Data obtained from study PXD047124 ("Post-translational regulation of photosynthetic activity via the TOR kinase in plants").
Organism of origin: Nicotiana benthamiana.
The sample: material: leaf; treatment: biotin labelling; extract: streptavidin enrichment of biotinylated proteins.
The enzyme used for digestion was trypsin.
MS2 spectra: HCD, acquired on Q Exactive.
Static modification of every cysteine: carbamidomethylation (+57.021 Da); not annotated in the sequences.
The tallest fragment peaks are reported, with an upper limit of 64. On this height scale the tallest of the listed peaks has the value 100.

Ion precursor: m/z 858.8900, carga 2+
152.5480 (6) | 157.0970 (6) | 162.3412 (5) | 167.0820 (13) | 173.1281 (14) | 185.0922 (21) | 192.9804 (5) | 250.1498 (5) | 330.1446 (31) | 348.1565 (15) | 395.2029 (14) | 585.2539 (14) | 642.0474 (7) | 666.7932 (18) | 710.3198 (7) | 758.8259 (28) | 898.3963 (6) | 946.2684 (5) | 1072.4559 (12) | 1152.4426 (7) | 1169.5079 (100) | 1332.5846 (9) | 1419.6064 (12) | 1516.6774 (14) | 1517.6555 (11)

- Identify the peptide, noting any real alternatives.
  SIPSYPSSTSEADYGR
Reliability: 99%

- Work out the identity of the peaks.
  395.2029 y3; 710.3198 y6; 898.3963 y8; 1072.4559 y10; 1169.5079 y11; 585.2539 y11++; 1332.5846 y12; 666.7932 y12++; 1419.6064 y13; 1516.6774 y14; 758.8259 y14++; 173.1281 a2; 157.0970 internal PS-CO; 167.0820 internal PS-H2O; 185.0922 internal PS; 330.1446 internal PSY-H2O; 348.1565 internal PSY

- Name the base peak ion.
  Ion y11 is the peak at m/z 1169.5079: the last 11 residues (PSSTSEADYGR), charge 1+.

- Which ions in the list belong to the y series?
  y3, y6, y8, y10, y11, y12, y13 and y14.

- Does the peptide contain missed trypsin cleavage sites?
  Count: 0.

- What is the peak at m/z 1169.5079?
  For m/z 1169.5079, the assignment is y11: the last 11 residues (PSSTSEADYGR), charge 1+.